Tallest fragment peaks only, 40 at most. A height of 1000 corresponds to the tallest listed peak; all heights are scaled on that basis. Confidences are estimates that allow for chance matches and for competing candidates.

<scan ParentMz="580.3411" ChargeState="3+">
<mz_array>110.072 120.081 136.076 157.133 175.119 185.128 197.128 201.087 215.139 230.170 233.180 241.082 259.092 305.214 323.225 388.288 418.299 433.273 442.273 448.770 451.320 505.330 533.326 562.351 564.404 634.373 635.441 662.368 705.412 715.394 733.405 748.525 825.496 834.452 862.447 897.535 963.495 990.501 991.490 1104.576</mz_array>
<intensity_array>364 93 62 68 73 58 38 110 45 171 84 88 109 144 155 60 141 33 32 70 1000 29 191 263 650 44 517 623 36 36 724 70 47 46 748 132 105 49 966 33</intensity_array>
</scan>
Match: [TMTpro]-LDEAEQ[Deamidated]IALK[TMTpro], probability 0.50; else [TMTpro]-LDEAEQ[Deamidated]LALK[TMTpro], probability 0.50
Neutral mass: 1738.001 Da
What each peak is (first sequence): 157.133 internal IA-CO, 185.128 internal IA, 201.087 internal EA, 241.082 internal EQ[Deamidated]-H2O, 259.092 internal EQ[Deamidated], 305.214 intact tag, 418.299 b1, 451.320 y1, 505.330 a2, 533.326 b2, 564.404 y2, 634.373 a3, 635.441 y3, 662.368 b3, 705.412 a4, 715.394 b4-H2O, 733.405 b4, 748.525 y4, 834.452 a5, 862.447 b5, 963.495 a6, 991.490 b6, 1104.576 b7

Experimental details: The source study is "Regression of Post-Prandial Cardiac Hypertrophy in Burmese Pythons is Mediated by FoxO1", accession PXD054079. The material is from Python bivittatus. Recorded for this sample: material: heart ventricle tissue; mixed: pooled feeding timepoints (TMT multiplex). The protease here was trypsin. Note that the instrument was Q Exactive HF-X. Peaks come from MaxQuant's processed lists, in which most multiply charged fragments are given as 1+.